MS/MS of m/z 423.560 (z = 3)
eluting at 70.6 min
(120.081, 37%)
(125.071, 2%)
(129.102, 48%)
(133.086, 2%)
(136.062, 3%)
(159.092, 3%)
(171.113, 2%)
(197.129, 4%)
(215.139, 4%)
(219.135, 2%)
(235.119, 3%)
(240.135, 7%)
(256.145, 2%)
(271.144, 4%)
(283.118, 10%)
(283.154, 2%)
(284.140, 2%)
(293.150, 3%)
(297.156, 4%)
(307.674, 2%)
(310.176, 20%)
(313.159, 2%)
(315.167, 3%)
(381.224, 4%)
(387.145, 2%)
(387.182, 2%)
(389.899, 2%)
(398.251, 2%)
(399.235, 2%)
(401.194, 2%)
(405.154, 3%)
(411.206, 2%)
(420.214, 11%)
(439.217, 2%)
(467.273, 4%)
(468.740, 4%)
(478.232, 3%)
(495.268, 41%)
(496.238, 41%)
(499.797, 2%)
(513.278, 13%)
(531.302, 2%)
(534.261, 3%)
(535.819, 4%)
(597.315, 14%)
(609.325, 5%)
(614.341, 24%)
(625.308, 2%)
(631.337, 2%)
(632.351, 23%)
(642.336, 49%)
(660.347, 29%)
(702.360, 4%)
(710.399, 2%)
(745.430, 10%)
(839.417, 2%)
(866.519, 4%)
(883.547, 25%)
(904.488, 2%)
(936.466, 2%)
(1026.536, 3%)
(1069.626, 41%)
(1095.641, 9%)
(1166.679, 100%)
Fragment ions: 310.176 [y2 +KY], 439.217 [y3 +E], 496.238 [y4 +G], 609.325 [y5 +L], 1026.536 [y8 +RNF], 399.235 [b3 +EIR], 513.278 [b4 +N], 660.347 [b5 +F], 293.150 [y2-NH3], 478.232 [y4-H2O], 381.224 [b3-H2O], 495.268 [b4-H2O], 642.336 [b5-H2O], 215.139 [a2], 632.351 [a5], 297.156 [int. GEK-H2O], 315.167 [int. GEK], 531.302 [int. IRNF], 120.081 [imm(F)]
Proposed sequence: EIRNFLGEKY (almost certain)
Molecular formula: C58H89N15O17; Share of listed intensity explained: 43%; Backbone bonds with an ion: 7 of 9; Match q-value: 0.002; From protein: Large ribosomal subunit protein uL6 (RPL9, P32969); Observed mass: 1267.658 Da; Order taken from the database: E1-I2, K9-Y10

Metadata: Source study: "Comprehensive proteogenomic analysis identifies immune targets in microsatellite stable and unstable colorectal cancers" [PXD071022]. The material is from Homo sapiens. The sample: material: primary tumor tissue (colon); clinical group: colorectal adenocarcinoma; extract: HLA class I peptides (W6/32 immunoprecipitation). There was no protease digestion in this experiment. Analysis was carried out on Orbitrap Ascend.